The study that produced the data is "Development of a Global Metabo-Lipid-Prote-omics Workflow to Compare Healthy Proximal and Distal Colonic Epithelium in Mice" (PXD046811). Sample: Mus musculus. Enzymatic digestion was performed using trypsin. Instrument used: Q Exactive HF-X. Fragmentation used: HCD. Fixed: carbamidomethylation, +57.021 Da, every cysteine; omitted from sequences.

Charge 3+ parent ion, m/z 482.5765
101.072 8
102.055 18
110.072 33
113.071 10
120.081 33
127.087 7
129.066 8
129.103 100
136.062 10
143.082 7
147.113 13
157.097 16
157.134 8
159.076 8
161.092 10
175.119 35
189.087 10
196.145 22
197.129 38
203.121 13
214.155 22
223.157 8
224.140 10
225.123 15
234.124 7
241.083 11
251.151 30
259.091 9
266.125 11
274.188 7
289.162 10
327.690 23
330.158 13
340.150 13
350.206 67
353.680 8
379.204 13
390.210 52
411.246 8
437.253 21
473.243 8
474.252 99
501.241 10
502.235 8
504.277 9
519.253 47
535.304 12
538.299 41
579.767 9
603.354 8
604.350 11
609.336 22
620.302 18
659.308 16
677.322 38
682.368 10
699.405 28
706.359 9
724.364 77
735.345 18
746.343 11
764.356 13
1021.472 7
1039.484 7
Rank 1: GVLHQFSGTETNR - 99%
Precursor error: +1.2 ppm
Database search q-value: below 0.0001
Protein: Adenylate kinase 4, mitochondrial (Ak4, Q9WUR9)
Residues: 189-201
Measured neutral mass: 1444.708 Da
Order not fixed by the main ion series: G1-V2, L3-H4
Fragment annotation: imm Q (101.072), imm E (102.055), imm H (110.072), imm F (120.081), a2 (129.103), b2 (157.097), y1 (175.119), y2 (289.162), y6-H2O++ (330.158), y3 (390.210), y4-H2O (501.241), y4 (519.253), b5 (535.304), y10-H2O++ (579.767), y5 (620.302), y6-H2O (659.308), y6 (677.322), b6 (682.368), y7-H2O (746.343), y7 (764.356), y9-H2O (1021.472), y9 (1039.484)